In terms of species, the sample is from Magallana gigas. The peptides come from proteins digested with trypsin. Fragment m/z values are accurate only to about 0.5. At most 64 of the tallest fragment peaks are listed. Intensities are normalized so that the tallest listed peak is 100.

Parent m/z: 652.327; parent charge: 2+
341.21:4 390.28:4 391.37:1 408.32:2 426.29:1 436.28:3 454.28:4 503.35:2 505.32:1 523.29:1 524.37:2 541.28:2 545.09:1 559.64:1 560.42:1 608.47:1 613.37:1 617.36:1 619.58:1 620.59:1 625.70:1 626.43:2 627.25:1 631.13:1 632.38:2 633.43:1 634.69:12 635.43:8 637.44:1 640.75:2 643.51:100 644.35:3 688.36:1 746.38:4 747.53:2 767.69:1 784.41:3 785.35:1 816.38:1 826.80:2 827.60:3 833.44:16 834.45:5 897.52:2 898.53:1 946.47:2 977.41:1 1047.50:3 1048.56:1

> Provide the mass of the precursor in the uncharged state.
1302.639 Da [(m/z − 1.00728) × 2].

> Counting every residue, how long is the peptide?
11 residues.

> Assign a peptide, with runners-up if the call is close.
QQTLSNEINEK
Match confidence: 99%

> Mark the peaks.
p-H2O++ 643.51, y7 833.44, y7 isotope 834.45, y6 746.38, b3-NH3 341.21, y3 390.28, b4-NH3 454.28, b7-NH3 784.41, y9 1047.50, b8-NH3 897.52, y5 632.38, y8 946.47, y9++ 524.37, y6 isotope 747.53, y9 isotope 1048.56, b8-NH3 isotope 898.53, b7-NH3 isotope 785.35, y3 isotope 391.37, y5 isotope 633.43